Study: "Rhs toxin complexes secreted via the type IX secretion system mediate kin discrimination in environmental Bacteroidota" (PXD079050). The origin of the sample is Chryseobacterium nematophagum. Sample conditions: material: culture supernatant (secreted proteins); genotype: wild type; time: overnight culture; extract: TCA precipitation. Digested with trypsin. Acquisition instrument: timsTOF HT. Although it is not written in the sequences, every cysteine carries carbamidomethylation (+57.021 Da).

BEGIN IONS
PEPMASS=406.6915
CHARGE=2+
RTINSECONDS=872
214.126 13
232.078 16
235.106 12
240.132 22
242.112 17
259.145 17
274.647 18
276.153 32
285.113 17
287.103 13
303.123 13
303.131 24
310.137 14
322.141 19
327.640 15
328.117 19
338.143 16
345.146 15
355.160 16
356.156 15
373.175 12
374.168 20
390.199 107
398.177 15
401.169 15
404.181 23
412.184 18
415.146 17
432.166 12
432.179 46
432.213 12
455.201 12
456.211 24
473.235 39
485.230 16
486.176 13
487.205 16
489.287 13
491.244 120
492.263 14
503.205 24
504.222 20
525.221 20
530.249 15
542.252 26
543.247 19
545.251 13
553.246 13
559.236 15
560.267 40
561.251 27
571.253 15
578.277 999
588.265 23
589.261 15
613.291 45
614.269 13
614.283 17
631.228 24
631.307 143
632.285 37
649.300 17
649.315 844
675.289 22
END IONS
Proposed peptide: YASTNEK
Reliability: 99%
Competing matches: nothing close
Mods: none; Elemental formula: C34H53N9O14; Intensity explained: 74%; Backbone bonds with an ion: 5 of 6; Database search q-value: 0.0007; Species: Chryseobacterium nematophagum; Peptide ends: one end was not made by the enzyme; Stretches of unproven order: E6-K7
Fragment matches:
235.106,b2
276.153,y2
303.131,internal-STN
322.141,b3
373.175,y3-NH3
374.168,internal-ASTN
390.199,y3
398.177,parent-NH3++
473.235,y4-H2O
491.244,y4
560.267,y5-H2O
561.251,y5-NH3
578.277,y5
631.307,y6-H2O
632.285,y6-NH3
649.315,y6